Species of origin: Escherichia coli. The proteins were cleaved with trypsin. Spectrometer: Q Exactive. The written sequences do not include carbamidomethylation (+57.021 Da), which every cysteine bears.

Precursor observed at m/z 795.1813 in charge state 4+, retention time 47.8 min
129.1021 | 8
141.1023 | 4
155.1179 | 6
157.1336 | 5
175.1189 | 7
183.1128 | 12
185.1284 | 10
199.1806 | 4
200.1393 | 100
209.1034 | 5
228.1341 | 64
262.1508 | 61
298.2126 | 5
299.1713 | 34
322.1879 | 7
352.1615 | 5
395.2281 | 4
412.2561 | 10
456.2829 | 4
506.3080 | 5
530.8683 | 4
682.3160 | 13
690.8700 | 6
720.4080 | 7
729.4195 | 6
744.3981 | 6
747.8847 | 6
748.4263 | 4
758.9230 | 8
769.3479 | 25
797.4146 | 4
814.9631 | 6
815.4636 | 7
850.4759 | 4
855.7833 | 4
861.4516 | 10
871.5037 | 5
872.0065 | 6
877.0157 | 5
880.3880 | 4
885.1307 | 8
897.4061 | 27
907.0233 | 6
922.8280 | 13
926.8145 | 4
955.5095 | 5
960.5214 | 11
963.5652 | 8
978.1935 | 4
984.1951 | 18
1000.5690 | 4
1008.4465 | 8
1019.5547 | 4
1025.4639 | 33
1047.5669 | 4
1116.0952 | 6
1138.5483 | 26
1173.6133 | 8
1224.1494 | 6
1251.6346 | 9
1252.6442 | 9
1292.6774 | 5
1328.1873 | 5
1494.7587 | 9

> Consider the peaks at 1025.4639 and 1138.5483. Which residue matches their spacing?
The match is leucine or isoleucine (L/I): gap 113.0844, residue mass 113.0841.

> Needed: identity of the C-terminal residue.
Arginine, symbol R.

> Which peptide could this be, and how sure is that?
1. NIAIIAHVDHGKTTLVDKLLQQSGTFDSR, 0.99

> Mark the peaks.
157.1336 is IA-28 internal; 175.1189 is y1; 185.1284 is IA internal; 200.1393 is a2; 209.1034 is AH internal; 228.1341 is b2; 262.1508 is y2; 298.2126 is IAI internal; 299.1713 is b3; 322.1879 is IAH internal; 352.1615 is HVD internal; 395.2281 is b4-17; 412.2561 is b4; 456.2829 is LVDK internal; 682.3160 is y6; 744.3981 is y20(3+); 747.8847 is y13(2+); 769.3479 is y7; 797.4146 is y14(2+); 861.4516 is y23(3+); 880.3880 is y8-17; 885.1307 is y24(3+); 897.4061 is y8; 922.8280 is y25(3+); 960.5214 is y26(3+); 984.1951 is y27(3+); 1008.4465 is y9-17; 1025.4639 is y9; 1047.5669 is y19(2+); 1116.0952 is y20(2+); 1138.5483 is y10; 1173.6133 is y21(2+); 1251.6346 is y11; 1252.6442 is y11 isotope; 1494.7587 is y13

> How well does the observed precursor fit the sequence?
The m/z should be 795.1808 in theory, so the error is +0.6 ppm.

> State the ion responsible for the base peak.
At m/z 200.1393 the ion is a2, which denotes the first 2 residues (NI), charge 1+, minus CO.

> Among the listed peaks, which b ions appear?
b2, b3 and b4.